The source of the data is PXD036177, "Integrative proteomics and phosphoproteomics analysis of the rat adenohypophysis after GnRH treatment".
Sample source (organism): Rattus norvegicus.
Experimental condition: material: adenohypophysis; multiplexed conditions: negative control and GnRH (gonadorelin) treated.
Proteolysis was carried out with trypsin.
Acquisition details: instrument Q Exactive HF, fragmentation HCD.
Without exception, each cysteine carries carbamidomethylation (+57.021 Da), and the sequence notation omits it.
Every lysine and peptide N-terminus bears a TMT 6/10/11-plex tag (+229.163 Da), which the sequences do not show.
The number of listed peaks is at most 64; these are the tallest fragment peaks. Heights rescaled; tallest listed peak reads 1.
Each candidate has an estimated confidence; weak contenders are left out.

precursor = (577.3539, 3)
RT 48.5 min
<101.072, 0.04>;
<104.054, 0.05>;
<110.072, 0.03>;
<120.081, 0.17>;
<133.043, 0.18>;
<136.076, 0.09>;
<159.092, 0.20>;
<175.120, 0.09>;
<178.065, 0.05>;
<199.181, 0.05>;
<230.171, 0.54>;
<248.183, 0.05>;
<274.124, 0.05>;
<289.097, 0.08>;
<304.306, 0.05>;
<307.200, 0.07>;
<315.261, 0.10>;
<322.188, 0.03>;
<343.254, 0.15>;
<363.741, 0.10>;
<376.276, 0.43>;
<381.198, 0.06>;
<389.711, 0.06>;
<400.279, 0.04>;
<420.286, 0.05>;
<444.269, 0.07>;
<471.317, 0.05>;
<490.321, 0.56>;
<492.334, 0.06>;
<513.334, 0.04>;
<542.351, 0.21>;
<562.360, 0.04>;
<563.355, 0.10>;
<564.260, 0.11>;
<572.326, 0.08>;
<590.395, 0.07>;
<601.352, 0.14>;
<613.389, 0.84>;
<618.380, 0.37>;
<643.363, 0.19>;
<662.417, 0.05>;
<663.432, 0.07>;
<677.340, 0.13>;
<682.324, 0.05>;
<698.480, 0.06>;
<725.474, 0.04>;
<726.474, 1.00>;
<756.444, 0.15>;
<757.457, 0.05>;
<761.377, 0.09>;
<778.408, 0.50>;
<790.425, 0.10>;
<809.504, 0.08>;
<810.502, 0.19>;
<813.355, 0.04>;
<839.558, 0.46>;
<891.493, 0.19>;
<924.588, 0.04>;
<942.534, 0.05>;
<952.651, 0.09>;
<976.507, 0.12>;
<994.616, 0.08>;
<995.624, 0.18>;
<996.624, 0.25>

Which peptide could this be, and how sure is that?
GLAAALLLCQNK, probability 0.98

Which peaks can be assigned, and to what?
101.07	imm Q
133.04	imm C(cam)
230.17	intact tag
274.12	internal LC
289.10	internal CQ
376.28	y1
381.20	y4-NH3^2+
389.71	y4^2+
400.28	b2
471.32	b3
490.32	y2
542.35	b4
601.35	y3-NH3
613.39	b5
618.38	y3
698.48	a6
726.47	b6
761.38	y4-NH3
778.41	y4
839.56	b7
891.49	y5
952.65	b8

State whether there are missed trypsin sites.
No missed cleavages.

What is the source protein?
U4/U6.U5 tri-snRNP-associated protein 1 (Sart1, Q5XIW8), residues 643 to 654.

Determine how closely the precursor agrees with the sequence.
Calc. m/z 577.3515, error +4.2 ppm.

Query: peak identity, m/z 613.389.
Identity of m/z 613.389: b5 - the first 5 residues (GLAAA), charge 1+.